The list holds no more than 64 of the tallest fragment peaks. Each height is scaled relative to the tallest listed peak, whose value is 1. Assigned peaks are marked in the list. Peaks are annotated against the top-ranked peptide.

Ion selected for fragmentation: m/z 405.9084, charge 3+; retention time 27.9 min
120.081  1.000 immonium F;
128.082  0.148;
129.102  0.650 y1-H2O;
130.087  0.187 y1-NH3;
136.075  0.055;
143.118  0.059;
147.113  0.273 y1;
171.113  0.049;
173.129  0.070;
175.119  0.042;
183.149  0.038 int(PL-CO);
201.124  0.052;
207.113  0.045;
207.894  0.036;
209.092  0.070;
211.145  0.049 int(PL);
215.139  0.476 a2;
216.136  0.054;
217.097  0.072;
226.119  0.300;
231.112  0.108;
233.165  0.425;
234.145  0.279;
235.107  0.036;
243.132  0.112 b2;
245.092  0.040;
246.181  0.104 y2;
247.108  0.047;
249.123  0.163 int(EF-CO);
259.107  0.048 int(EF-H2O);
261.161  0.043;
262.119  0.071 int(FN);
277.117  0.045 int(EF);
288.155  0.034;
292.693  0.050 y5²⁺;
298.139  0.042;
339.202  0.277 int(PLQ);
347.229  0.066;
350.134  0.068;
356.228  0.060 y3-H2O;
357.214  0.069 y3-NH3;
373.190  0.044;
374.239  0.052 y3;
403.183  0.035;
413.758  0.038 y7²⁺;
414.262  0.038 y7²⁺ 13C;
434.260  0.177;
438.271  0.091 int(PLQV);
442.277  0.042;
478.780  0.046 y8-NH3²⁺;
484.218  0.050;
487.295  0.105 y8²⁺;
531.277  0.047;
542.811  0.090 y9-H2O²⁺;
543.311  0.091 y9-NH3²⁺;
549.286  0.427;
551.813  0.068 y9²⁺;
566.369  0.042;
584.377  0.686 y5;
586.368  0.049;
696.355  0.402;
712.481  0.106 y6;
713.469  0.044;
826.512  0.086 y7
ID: LEFNKPLQVK
Confidence: 0.99
Formula: C57H94N14O15 | Precursor error: +0.9 ppm | Backbone bonds with an ion: 8 of 9 | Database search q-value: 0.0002 | Observed mass: 1214.703 Da

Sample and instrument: The protein sample was treated with trypsin for digestion. Setup: Q Exactive, HCD.